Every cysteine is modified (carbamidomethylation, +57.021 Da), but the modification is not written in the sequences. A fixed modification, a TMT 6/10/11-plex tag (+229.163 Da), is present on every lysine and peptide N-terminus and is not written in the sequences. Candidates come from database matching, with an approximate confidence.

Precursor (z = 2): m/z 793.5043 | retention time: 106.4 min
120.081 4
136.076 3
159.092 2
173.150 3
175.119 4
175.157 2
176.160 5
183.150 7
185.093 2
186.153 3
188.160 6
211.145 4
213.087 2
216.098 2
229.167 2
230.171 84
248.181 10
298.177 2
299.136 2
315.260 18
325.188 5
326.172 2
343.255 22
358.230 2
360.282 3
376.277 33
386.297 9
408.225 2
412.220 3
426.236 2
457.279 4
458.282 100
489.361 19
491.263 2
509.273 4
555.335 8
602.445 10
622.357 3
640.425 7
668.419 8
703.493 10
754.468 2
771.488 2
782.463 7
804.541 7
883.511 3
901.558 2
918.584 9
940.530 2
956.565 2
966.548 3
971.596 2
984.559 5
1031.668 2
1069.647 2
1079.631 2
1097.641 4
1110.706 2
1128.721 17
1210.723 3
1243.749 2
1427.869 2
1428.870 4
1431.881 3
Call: LDPINTTLLK [almost certain, 99%]
PTMs: only the fixed ones
Theoretical neutral mass: 1584.9856 Da
Precursor error: +5.3 ppm
Explained intensity: 82%
Cleavages seen: 9 of 9
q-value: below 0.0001
Protein: Protein NDRG3 (Ndrg3, Q9QYF9)
Annotation: 183.15 (internal-PI-CO) | 185.09 (internal-DP-CO) | 211.15 (internal-PI) | 213.09 (internal-DP) | 216.10 (internal-NT) | 230.17 (whole tag) | 315.26 (a1) | 325.19 (internal-PIN) | 326.17 (internal-DPI) | 343.26 (b1) | 376.28 (y1) | 426.24 (internal-PINT) | 458.28 (b2) | 489.36 (y2) | 555.34 (b3) | 602.45 (y3) | 640.43 (a4) | 668.42 (b4) | 703.49 (y4) | 754.47 (a5) | 782.46 (b5) | 804.54 (y5) | 883.51 (b6) | 901.56 (y6-NH3) | 918.58 (y6) | 956.57 (a7) | 966.55 (b7-H2O) | 984.56 (b7) | 1031.67 (y7) | 1069.65 (a8) | 1079.63 (b8-H2O) | 1097.64 (b8) | 1110.71 (y8-H2O) | 1128.72 (y8) | 1210.72 (b9) | 1243.75 (y9)

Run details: Sampled organism(s): Mus musculus. Triton X-100 insoluble spinal cord fraction, EasyPep trypsin/Lys-C digestion, TMT labelling, pooled, high-pH reversed-phase fractionation into 8 fractions, 135 min nanoLC gradient, Orbitrap Fusion Lumos, MS2 at 50k resolution. Conditions of this sample: material: spinal cord, Triton X-100 insoluble fraction; extract: 0.5% Triton X-100 insoluble fraction. Protein digestion was performed with trypsin. Acquired on Orbitrap Fusion Lumos.